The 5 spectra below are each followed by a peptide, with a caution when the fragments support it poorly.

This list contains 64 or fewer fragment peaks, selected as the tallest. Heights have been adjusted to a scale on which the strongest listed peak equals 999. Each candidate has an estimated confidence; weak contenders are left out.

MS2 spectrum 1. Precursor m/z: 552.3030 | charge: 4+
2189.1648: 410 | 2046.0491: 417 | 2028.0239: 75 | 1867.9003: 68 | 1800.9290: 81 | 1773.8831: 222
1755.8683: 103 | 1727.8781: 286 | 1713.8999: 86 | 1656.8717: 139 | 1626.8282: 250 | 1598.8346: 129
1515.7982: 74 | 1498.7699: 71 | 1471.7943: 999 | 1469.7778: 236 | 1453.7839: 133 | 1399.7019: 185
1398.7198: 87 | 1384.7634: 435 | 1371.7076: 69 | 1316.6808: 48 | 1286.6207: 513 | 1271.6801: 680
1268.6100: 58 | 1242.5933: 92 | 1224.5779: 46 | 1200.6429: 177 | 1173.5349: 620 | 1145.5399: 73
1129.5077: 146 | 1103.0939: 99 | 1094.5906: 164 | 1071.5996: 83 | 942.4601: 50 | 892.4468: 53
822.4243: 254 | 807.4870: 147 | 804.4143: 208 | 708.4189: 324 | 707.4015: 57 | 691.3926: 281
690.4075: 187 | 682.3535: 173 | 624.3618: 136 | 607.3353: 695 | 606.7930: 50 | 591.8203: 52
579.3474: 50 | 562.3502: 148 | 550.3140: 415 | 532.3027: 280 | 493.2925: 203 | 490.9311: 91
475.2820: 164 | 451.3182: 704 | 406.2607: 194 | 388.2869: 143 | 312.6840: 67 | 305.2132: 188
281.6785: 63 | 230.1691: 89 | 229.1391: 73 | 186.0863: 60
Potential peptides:
  [TMTpro]-TSGGQSLAELIVQEK[TMTpro] + a calcium ion in place of two protons (+37.947 Da) (site open)	very likely
Explained peaks:
2189.1648: 410 "none" | 2046.0491: 417 "none" | 2028.0239: 75 "none" | 1867.9003: 68 "none" | 1800.9290: 81 "y14+" | 1773.8831: 222 "none"
1755.8683: 103 "b14+" | 1727.8781: 286 "a14+" | 1713.8999: 86 "y13+" | 1656.8717: 139 "y12+" | 1626.8282: 250 "b13+" | 1598.8346: 129 "a13+"
1515.7982: 74 "none" | 1498.7699: 71 "b12+" | 1471.7943: 999 "y10+" | 1469.7778: 236 "none" | 1453.7839: 133 "y10-H2O+" | 1399.7019: 185 "b11+"
1398.7198: 87 "none" | 1384.7634: 435 "y9+" | 1371.7076: 69 "a11+" | 1316.6808: 48 "none" | 1286.6207: 513 "b10+" | 1271.6801: 680 "y8+"
1268.6100: 58 "b10-H2O+" | 1242.5933: 92 "none" | 1224.5779: 46 "none" | 1200.6429: 177 "y7+" | 1173.5349: 620 "b9+" | 1145.5399: 73 "a9+"
1129.5077: 146 "none" | 1103.0939: 99 "none" | 1094.5906: 164 "none" | 1071.5996: 83 "none" | 942.4601: 50 "none" | 892.4468: 53 "y14-NH3++"
822.4243: 254 "b6+" | 807.4870: 147 "y4+" | 804.4143: 208 "b6-H2O+" | 708.4189: 324 "y3+" | 707.4015: 57 "none" | 691.3926: 281 "y3-NH3+"
690.4075: 187 "y3-H2O+" | 682.3535: 173 "none" | 624.3618: 136 "none" | 607.3353: 695 "b4+" | 606.7930: 50 "none" | 591.8203: 52 "y7-H2O++"
579.3474: 50 "none" | 562.3502: 148 "y2-H2O+" | 550.3140: 415 "b3+" | 532.3027: 280 "b3-H2O+" | 493.2925: 203 "b2+" | 490.9311: 91 "none"
475.2820: 164 "b2-H2O+" | 451.3182: 704 "y1+" | 406.2607: 194 "b1+" | 388.2869: 143 "none" | 312.6840: 67 "none" | 305.2132: 188 "cleaved tag"
281.6785: 63 "y2-H2O++" | 230.1691: 89 "none" | 229.1391: 73 "none" | 186.0863: 60 "internal GQ"

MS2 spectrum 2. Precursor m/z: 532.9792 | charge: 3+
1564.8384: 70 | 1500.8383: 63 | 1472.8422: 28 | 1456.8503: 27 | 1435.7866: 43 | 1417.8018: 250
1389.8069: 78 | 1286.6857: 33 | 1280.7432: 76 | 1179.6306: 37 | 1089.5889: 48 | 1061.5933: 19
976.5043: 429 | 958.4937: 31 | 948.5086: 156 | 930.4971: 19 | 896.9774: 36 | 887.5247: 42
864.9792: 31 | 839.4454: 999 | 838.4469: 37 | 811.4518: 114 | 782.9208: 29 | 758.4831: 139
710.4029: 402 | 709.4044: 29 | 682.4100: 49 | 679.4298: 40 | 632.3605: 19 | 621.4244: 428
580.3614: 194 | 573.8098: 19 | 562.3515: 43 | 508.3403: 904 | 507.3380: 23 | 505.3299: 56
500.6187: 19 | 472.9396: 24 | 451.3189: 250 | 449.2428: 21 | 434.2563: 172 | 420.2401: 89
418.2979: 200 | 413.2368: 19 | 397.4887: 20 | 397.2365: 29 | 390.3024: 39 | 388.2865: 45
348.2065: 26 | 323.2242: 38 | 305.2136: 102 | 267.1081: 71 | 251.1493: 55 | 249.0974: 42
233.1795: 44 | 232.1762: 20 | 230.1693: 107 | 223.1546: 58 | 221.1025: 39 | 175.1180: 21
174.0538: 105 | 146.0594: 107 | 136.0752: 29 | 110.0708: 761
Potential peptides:
  [TMTpro]-LYEQ[Deamidated]HLGK[TMTpro]	near certain
Formula: C61[13C]14H119N13[15N]4O20 | Precursor mass error: -0.7 ppm | Residues the ladder does not order: Y2-E3
Explained peaks:
1564.8384: 70 "none" | 1500.8383: 63 "none" | 1472.8422: 28 "none" | 1456.8503: 27 "none" | 1435.7866: 43 "none" | 1417.8018: 250 "none"
1389.8069: 78 "none" | 1286.6857: 33 "none" | 1280.7432: 76 "none" | 1179.6306: 37 "y7+" | 1089.5889: 48 "b6+" | 1061.5933: 19 "a6+"
976.5043: 429 "b5+" | 958.4937: 31 "b5-H2O+" | 948.5086: 156 "a5+" | 930.4971: 19 "none" | 896.9774: 36 "none" | 887.5247: 42 "y5+"
864.9792: 31 "none" | 839.4454: 999 "b4+" | 838.4469: 37 "none" | 811.4518: 114 "a4+" | 782.9208: 29 "none" | 758.4831: 139 "y4+"
710.4029: 402 "b3+" | 709.4044: 29 "none" | 682.4100: 49 "a3+" | 679.4298: 40 "none" | 632.3605: 19 "none" | 621.4244: 428 "y3+"
580.3614: 194 "none" | 573.8098: 19 "b7++" | 562.3515: 43 "none" | 508.3403: 904 "y2+" | 507.3380: 23 "none" | 505.3299: 56 "none"
500.6187: 19 "none" | 472.9396: 24 "none" | 451.3189: 250 "y1+" | 449.2428: 21 "none" | 434.2563: 172 "none" | 420.2401: 89 "none"
418.2979: 200 "b1+" | 413.2368: 19 "none" | 397.4887: 20 "none" | 397.2365: 29 "none" | 390.3024: 39 "a1+" | 388.2865: 45 "none"
348.2065: 26 "none" | 323.2242: 38 "none" | 305.2136: 102 "cleaved tag" | 267.1081: 71 "internal Q[Deamidated]H" | 251.1493: 55 "internal HL" | 249.0974: 42 "none"
233.1795: 44 "none" | 232.1762: 20 "none" | 230.1693: 107 "none" | 223.1546: 58 "internal HL-CO" | 221.1025: 39 "none" | 175.1180: 21 "none"
174.0538: 105 "none" | 146.0594: 107 "none" | 136.0752: 29 "Imm-Y" | 110.0708: 761 "Imm-H"

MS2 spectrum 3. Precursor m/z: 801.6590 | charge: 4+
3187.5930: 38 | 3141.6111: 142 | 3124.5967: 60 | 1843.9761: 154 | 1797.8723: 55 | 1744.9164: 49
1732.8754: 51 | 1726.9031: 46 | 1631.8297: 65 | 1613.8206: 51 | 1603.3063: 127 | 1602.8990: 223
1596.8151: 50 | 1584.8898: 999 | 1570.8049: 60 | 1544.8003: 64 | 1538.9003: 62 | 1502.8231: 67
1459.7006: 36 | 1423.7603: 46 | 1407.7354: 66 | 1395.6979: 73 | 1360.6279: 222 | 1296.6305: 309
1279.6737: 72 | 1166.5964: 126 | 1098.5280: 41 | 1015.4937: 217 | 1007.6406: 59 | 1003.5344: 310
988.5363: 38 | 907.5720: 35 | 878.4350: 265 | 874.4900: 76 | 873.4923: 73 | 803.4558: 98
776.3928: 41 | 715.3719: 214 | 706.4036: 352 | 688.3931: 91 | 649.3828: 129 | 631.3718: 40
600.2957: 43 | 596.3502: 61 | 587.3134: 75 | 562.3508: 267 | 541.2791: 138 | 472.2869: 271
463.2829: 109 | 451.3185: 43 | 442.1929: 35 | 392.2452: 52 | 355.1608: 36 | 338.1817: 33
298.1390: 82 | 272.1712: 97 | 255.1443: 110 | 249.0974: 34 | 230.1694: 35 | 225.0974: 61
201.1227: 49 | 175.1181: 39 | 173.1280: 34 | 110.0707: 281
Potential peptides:
  [TMTpro]-SAVSGPAEYLQHSIVPTM[Oxidation]HYQDSLPR	likely
  [TMTpro]-SAVSGPAEYLQHSIVP[Oxidation]TMHYQDSLPR	long shot
Positional isomers that this scan does not fully resolve.
Explained peaks, assuming the first:
3187.5930: 38 "none" | 3141.6111: 142 "none" | 3124.5967: 60 "none" | 1843.9761: 154 "b15+" | 1797.8723: 55 "none" | 1744.9164: 49 "b14+"
1732.8754: 51 "y15-CH4SO+" | 1726.9031: 46 "b14-H2O+" | 1631.8297: 65 "b13+" | 1613.8206: 51 "b13-H2O+" | 1603.3063: 127 "none" | 1602.8990: 223 "none"
1596.8151: 50 "none" | 1584.8898: 999 "none" | 1570.8049: 60 "none" | 1544.8003: 64 "b12+" | 1538.9003: 62 "none" | 1502.8231: 67 "none"
1459.7006: 36 "y12+" | 1423.7603: 46 "none" | 1407.7354: 66 "b11+" | 1395.6979: 73 "y12-CH4SO+" | 1360.6279: 222 "y11+" | 1296.6305: 309 "y11-CH4SO+"
1279.6737: 72 "b10+" | 1166.5964: 126 "b9+" | 1098.5280: 41 "y9-CH4SO+" | 1015.4937: 217 "y8+" | 1007.6406: 59 "none" | 1003.5344: 310 "b8+"
988.5363: 38 "none" | 907.5720: 35 "none" | 878.4350: 265 "y7+" | 874.4900: 76 "b7+" | 873.4923: 73 "none" | 803.4558: 98 "b6+"
776.3928: 41 "none" | 715.3719: 214 "y6+" | 706.4036: 352 "b5+" | 688.3931: 91 "b5-H2O+" | 649.3828: 129 "b4+" | 631.3718: 40 "b4-H2O+"
600.2957: 43 "none" | 596.3502: 61 "none" | 587.3134: 75 "y5+" | 562.3508: 267 "b3+" | 541.2791: 138 "none" | 472.2869: 271 "y4+"
463.2829: 109 "b2+" | 451.3185: 43 "none" | 442.1929: 35 "none" | 392.2452: 52 "b1+" | 355.1608: 36 "internal GPAE" | 338.1817: 33 "internal HSI"
298.1390: 82 "internal PAE" | 272.1712: 97 "y2+" | 255.1443: 110 "y2-NH3+" | 249.0974: 34 "none" | 230.1694: 35 "none" | 225.0974: 61 "internal HS"
201.1227: 49 "internal SI" | 175.1181: 39 "y1+" | 173.1280: 34 "internal SI-CO" | 110.0707: 281 "Imm-H"

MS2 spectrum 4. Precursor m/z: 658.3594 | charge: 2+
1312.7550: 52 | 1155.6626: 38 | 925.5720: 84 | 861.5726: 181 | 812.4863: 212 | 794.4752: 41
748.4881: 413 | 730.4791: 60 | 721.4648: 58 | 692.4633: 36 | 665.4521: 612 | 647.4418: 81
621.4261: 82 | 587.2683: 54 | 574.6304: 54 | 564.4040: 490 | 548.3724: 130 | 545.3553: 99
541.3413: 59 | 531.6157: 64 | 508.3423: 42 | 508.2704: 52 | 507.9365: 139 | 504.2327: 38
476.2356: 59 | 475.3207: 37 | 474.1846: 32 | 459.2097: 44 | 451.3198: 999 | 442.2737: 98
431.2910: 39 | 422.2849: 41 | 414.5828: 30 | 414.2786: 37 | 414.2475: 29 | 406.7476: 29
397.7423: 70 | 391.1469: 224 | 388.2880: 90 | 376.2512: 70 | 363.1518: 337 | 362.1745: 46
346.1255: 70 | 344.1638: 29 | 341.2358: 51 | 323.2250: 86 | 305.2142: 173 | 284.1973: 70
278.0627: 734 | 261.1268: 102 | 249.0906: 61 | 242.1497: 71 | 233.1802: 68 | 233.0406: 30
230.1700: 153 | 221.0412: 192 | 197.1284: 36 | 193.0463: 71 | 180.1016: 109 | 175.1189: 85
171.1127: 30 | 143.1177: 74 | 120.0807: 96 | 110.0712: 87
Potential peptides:
  C[+45.9877]AGLLM[+15.9949]TLK[+304.2071]	very likely
Explained peaks:
1312.7550: 52 "none" | 1155.6626: 38 "none" | 925.5720: 84 "y5+" | 861.5726: 181 "y5-CH4SO+" | 812.4863: 212 "y4+" | 794.4752: 41 "y4-H2O+"
748.4881: 413 "y4-CH4SO+" | 730.4791: 60 "none" | 721.4648: 58 "none" | 692.4633: 36 "none" | 665.4521: 612 "y3+" | 647.4418: 81 "y3-H2O+"
621.4261: 82 "none" | 587.2683: 54 "b6-CH4SO+" | 574.6304: 54 "none" | 564.4040: 490 "y2+" | 548.3724: 130 "none" | 545.3553: 99 "none"
541.3413: 59 "none" | 531.6157: 64 "none" | 508.3423: 42 "none" | 508.2704: 52 "none" | 507.9365: 139 "none" | 504.2327: 38 "b5+"
476.2356: 59 "a5+" | 475.3207: 37 "none" | 474.1846: 32 "none" | 459.2097: 44 "none" | 451.3198: 999 "y1+" | 442.2737: 98 "none"
431.2910: 39 "none" | 422.2849: 41 "none" | 414.5828: 30 "none" | 414.2786: 37 "none" | 414.2475: 29 "none" | 406.7476: 29 "y4++"
397.7423: 70 "y4-H2O++" | 391.1469: 224 "b4+" | 388.2880: 90 "none" | 376.2512: 70 "none" | 363.1518: 337 "a4+" | 362.1745: 46 "internal LM[+15.9949]T"
346.1255: 70 "none" | 344.1638: 29 "internal LM[+15.9949]T-H2O" | 341.2358: 51 "none" | 323.2250: 86 "none" | 305.2142: 173 "cleaved tag" | 284.1973: 70 "internal GLL"
278.0627: 734 "b3+" | 261.1268: 102 "internal LM[+15.9949]" | 249.0906: 61 "internal M[+15.9949]T" | 242.1497: 71 "internal AGL" | 233.1802: 68 "none" | 233.0406: 30 "none"
230.1700: 153 "none" | 221.0412: 192 "b2+" | 197.1284: 36 "none" | 193.0463: 71 "a2+" | 180.1016: 109 "none" | 175.1189: 85 "none"
171.1127: 30 "internal GL" | 143.1177: 74 "internal GL-CO" | 120.0807: 96 "none" | 110.0712: 87 "none"

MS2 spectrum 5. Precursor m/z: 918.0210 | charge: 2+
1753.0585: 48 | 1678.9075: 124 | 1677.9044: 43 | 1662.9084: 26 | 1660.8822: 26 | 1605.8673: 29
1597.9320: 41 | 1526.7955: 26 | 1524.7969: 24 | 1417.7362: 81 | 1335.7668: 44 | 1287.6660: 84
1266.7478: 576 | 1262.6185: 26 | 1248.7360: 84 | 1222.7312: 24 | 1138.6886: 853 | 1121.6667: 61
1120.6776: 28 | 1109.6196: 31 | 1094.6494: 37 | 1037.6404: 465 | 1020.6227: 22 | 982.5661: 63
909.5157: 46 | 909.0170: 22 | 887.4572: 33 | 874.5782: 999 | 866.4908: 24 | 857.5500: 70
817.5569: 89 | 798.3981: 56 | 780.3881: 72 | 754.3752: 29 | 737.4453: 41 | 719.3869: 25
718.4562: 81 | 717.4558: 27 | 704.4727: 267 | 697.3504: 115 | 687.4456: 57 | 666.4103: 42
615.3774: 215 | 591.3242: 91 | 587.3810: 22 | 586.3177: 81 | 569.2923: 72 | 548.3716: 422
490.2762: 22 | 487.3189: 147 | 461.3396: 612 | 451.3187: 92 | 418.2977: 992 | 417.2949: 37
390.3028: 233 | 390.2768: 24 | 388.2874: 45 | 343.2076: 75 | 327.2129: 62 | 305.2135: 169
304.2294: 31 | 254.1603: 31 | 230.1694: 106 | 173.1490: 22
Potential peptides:
  [+304.2071]-IC[+47.9847]QTYGLRPK[+304.2071]	toss-up
Explained peaks:
1753.0585: 48 "none" | 1678.9075: 124 "none" | 1677.9044: 43 "none" | 1662.9084: 26 "none" | 1660.8822: 26 "none" | 1605.8673: 29 "none"
1597.9320: 41 "none" | 1526.7955: 26 "none" | 1524.7969: 24 "none" | 1417.7362: 81 "y9+" | 1335.7668: 44 "none" | 1287.6660: 84 "b8+"
1266.7478: 576 "y8+" | 1262.6185: 26 "none" | 1248.7360: 84 "y8-H2O+" | 1222.7312: 24 "none" | 1138.6886: 853 "y7+" | 1121.6667: 61 "y7-NH3+"
1120.6776: 28 "y7-H2O+" | 1109.6196: 31 "none" | 1094.6494: 37 "none" | 1037.6404: 465 "y6+" | 1020.6227: 22 "y6-NH3+" | 982.5661: 63 "none"
909.5157: 46 "prec-H2O++ isotope" | 909.0170: 22 "prec-H2O++" | 887.4572: 33 "none" | 874.5782: 999 "y5+" | 866.4908: 24 "none" | 857.5500: 70 "y5-NH3+"
817.5569: 89 "y4+" | 798.3981: 56 "b4+" | 780.3881: 72 "b4-H2O+" | 754.3752: 29 "none" | 737.4453: 41 "none" | 719.3869: 25 "none"
718.4562: 81 "none" | 717.4558: 27 "none" | 704.4727: 267 "y3+" | 697.3504: 115 "b3+" | 687.4456: 57 "y3-NH3+" | 666.4103: 42 "none"
615.3774: 215 "none" | 591.3242: 91 "none" | 587.3810: 22 "none" | 586.3177: 81 "none" | 569.2923: 72 "b2+" | 548.3716: 422 "y2+"
490.2762: 22 "internal YGLR" | 487.3189: 147 "none" | 461.3396: 612 "none" | 451.3187: 92 "y1+" | 418.2977: 992 "b1+" | 417.2949: 37 "none"
390.3028: 233 "a1+" | 390.2768: 24 "none" | 388.2874: 45 "none" | 343.2076: 75 "none" | 327.2129: 62 "internal GLR" | 305.2135: 169 "cleaved tag"
304.2294: 31 "none" | 254.1603: 31 "internal RP" | 230.1694: 106 "none" | 173.1490: 22 "none"

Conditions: The sample was taken from Mus musculus. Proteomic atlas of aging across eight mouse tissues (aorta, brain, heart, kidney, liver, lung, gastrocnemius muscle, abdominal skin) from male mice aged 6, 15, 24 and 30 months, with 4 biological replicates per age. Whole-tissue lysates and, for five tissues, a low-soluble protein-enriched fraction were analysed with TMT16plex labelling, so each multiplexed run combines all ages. Protein cleavage by trypsin. For these measurements the instrument was Orbitrap Fusion Lumos.